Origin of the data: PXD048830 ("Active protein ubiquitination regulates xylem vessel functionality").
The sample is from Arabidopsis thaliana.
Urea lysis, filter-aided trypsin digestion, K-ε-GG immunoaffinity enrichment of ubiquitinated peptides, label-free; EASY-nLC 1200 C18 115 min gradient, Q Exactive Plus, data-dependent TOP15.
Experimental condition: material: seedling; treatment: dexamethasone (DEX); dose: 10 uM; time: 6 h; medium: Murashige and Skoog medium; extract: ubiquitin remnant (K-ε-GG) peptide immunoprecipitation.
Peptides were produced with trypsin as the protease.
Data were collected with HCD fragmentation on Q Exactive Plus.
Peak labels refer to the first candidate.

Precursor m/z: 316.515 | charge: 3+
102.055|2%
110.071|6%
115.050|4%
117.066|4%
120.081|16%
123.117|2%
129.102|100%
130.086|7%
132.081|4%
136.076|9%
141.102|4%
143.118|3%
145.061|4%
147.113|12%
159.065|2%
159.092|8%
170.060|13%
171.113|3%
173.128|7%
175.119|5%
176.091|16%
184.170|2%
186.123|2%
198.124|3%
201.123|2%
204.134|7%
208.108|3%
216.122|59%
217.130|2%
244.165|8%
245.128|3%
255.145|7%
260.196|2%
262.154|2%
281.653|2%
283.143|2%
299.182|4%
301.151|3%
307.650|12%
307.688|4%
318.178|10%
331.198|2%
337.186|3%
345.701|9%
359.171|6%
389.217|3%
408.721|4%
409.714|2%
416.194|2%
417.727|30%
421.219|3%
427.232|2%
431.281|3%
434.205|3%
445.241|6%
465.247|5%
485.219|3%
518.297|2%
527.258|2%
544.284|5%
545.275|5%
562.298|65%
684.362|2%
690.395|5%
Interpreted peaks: y1 at 147.113 | y2 at 204.134 | y3 at 318.178 | y4 at 465.247 | y5 at 562.298 | y5++ at 281.653 | y6 at 690.395 | y6++ at 345.701 | y7++ at 389.217 | y8++ at 417.727 | b2 at 171.113 | y1-H2O at 129.102 | y1-NH3 at 130.086 | y2-H2O at 186.123 | y3-NH3 at 301.151 | y5-NH3 at 545.275 | y6-NH3++ at 337.186 | y8-H2O++ at 408.721 | a2 at 143.118 | int(PFN) at 359.171 | int(PFNG) at 416.194 | F immonium at 120.081
Call: IGSKPFNGK
How sure: firm
Explained intensity: 56%